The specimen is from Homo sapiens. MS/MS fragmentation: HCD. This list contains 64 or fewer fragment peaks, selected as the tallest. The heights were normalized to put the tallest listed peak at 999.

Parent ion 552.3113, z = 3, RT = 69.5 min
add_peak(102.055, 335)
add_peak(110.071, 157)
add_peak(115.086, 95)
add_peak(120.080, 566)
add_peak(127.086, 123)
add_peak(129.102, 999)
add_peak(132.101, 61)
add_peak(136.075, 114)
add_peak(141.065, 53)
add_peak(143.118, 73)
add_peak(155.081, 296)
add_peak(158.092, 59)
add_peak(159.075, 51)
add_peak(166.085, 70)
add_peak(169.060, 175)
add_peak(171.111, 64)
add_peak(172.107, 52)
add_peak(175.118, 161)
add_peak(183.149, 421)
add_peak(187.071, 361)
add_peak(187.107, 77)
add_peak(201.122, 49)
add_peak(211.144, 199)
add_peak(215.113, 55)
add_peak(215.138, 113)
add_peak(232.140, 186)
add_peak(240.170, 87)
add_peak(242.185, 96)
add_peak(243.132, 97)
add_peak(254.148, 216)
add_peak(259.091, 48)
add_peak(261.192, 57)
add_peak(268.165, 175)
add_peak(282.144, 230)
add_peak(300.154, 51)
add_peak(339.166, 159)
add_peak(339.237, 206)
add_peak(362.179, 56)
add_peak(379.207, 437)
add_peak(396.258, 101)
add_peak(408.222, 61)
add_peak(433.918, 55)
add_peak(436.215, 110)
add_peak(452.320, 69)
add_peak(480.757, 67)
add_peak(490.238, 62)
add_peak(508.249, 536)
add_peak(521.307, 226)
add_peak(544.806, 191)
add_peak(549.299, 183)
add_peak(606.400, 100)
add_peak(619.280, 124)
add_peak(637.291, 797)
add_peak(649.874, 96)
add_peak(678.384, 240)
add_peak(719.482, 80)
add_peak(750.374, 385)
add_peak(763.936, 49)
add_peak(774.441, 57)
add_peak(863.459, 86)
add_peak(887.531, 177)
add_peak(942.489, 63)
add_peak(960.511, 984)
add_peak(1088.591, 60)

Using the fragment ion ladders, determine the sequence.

Precursor m/z 552.3113, charge 3+, neutral mass 1653.912 Da.

We read the y series from the C-terminus, starting from water plus a proton (19.018):
y1 175.118: +156.100 = R
y2 232.140: +57.022 = G
y3 379.207: +147.067 = F
y4 508.249: +129.042 = E
y5 637.291: +129.042 = E
y6 750.374: +113.083 = L/I
y7 863.459: +113.085 = L/I
y8 960.511: +97.052 = P
Difference between MH+ and the last y ion: 694.41 = a gap that this step does not resolve

We read the b series from the N-terminus, starting from a proton (1.007):
b ion 187.071: +186.064 = a gap that may be W, or A + D, or E + G (this step gives no order)
b ion 300.154: +113.083 = L/I

Across the two ladders, b 300.154 to the complement of y 960.511: 395.26 = a gap that this step does not resolve

Result: [186.064 Da]L[395.26 Da]PLLEEFGR, incomplete where a mass is shown. Leu and Ile weigh the same, so both are written L.

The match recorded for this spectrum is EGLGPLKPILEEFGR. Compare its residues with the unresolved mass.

Gap 186.064 -> EG (186.064)
Gap 395.26 -> GPLK (395.253)
Its calculated mass is 1653.909 Da, and the precursor gives 1653.912.

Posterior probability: 99%
Interpreted peaks:
960.511  y8
637.291  y5
120.080  Imm-F
508.249  y4
379.207  y3
183.149  int(PL-CO)
750.374  y6
187.071  b2
102.055  a1
155.081  int(GP)
678.384  y12^2
282.144  b3-H2O
339.237  int(PLK)
211.144  int(PL)
544.806  y9^2
232.140  y2
549.299  b6-H2O
887.531  b9-H2O
169.060  b2-H2O
268.165  int(LGP)
175.118  y1
339.166  b4-H2O
619.280  y5-H2O
127.086  int(GP-CO)
215.138  int(LE-CO)
436.215  b5-H2O
396.258  int(GPLK)
243.132  int(LE)
649.874  y11^2
242.185  int(LK)
863.459  y7
143.118  int(GL-CO)
452.320  int(LKPI)
480.757  y8^2
171.111  int(GL)
490.238  y4-H2O
158.092  y1-NH3
774.441  b8-H2O
362.179  y3-NH3
215.113  y2-NH3
159.075  a2
300.154  b3
259.091  int(EE)